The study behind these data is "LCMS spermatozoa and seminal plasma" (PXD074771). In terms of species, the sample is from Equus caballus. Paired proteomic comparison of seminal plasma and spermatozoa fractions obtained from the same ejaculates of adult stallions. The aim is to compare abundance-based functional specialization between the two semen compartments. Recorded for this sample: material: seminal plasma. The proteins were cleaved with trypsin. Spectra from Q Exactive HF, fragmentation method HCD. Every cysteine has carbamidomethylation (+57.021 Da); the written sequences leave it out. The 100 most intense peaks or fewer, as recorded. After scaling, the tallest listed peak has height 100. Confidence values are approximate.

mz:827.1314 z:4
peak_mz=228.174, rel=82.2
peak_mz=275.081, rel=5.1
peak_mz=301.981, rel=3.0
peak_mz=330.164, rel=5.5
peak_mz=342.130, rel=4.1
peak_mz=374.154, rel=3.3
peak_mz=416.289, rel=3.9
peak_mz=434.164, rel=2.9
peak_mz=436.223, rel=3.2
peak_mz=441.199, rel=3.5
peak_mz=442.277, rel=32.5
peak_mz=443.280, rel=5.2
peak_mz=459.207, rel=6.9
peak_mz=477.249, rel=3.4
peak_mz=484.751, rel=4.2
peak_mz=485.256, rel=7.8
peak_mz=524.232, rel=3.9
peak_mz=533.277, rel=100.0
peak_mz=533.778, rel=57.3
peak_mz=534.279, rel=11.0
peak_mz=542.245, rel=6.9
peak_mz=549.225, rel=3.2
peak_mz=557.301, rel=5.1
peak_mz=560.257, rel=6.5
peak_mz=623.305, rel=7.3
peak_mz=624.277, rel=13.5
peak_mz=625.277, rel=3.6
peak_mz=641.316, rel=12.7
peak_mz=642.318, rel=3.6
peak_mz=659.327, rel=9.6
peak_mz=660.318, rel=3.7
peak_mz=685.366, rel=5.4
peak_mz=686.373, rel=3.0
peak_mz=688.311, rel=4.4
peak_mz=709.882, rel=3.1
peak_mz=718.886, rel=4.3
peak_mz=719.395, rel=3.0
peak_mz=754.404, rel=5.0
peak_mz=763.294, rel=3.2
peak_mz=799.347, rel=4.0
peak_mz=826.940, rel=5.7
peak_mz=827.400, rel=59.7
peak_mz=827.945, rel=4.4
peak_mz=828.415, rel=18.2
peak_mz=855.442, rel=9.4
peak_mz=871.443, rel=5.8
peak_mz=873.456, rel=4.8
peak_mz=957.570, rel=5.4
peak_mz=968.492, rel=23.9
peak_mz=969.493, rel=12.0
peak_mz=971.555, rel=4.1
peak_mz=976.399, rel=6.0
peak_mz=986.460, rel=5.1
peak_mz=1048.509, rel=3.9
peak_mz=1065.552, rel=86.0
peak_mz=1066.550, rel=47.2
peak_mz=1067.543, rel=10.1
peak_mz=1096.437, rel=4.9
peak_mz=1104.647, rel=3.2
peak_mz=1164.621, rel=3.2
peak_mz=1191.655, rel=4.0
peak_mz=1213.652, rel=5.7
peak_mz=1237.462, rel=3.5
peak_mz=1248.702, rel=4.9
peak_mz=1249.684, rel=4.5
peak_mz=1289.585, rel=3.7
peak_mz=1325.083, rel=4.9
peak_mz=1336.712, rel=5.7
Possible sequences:
#1 TVEETVITMTCCQSNLCNVPPWQDPLGR	0.90
Molecular formula: C138H221N39O47S4 | Matched intensity: 62% | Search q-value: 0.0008 | From protein: Glycosylphosphatidylinositol anchored high density lipoprotein binding protein 1 (GPIHBP1, F6T0H2) | Location: 182-209
Interpreted peaks:
internal-CN 275.08
b3 330.16
y7 2+ 436.22
b4-H2O 441.20
y4 442.28
y4 isotope 443.28
b4 459.21
y8 2+ 484.75
y9 2+ 533.28
y9 2+ isotope 533.78
y9 2+ 2nd isotope 534.28
b5-H2O 542.25
y5 557.30
b5 560.26
internal-PPWQD 624.28
internal-PPWQD isotope 625.28
b6-H2O 641.32
b6-H2O isotope 642.32
b6 659.33
y6 685.37
y6 isotope 686.37
b7-H2O 754.40
b8-H2O 855.44
y7 871.44
b8 873.46
y8 968.49
y8 isotope 969.49
y9-NH3 1048.51
y9 1065.55
y9 isotope 1066.55
y10 1164.62